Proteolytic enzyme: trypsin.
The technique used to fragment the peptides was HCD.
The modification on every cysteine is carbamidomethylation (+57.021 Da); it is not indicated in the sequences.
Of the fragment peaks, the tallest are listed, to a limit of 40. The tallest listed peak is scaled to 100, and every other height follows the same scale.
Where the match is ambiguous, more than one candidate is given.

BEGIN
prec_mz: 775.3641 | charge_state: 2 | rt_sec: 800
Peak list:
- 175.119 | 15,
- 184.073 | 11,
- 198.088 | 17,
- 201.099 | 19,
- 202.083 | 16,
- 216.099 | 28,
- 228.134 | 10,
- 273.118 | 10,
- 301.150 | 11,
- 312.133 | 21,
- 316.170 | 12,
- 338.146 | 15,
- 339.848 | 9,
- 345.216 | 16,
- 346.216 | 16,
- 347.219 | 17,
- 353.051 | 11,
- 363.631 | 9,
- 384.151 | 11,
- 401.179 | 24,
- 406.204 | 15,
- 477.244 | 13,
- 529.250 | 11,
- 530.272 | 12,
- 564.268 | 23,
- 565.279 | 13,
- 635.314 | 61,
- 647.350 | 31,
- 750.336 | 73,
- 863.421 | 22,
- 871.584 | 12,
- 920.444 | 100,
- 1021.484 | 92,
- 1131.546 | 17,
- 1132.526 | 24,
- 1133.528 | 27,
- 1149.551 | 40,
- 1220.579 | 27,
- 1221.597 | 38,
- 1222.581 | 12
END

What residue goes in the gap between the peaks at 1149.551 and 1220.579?
A residue mass of 71.037, that of alanine (A), matches the observed gap of 71.028.

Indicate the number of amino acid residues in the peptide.
The peptide has 17 residues.

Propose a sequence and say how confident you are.
GGSQAQTGIDASASSGR
P(correct): 0.99

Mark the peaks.
175.119: y1, 184.073: b3-H2O, 198.088: int SQ-H2O, 202.083: b3, 216.099: int SQ, 273.118: int GSQ, 301.150: int AQT, 312.133: b4-H2O, 384.151: b5-NH3, 401.179: b5, 406.204: y4, 477.244: y5, 564.268: y6, 635.314: y7, 750.336: y8, 863.421: y9, 920.444: y10, 1021.484: y11, 1131.546: y12-H2O, 1132.526: y12-NH3, 1133.528: y12-NH3 isotope, 1149.551: y12, 1220.579: y13

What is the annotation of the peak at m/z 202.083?
m/z: 202.083 | Ion: b3 | Description: the first 3 residues (GGS), charge 1+

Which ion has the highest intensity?
The ion at m/z 920.444 is y10, corresponding to the last 10 residues (GIDASASSGR), charge 1+.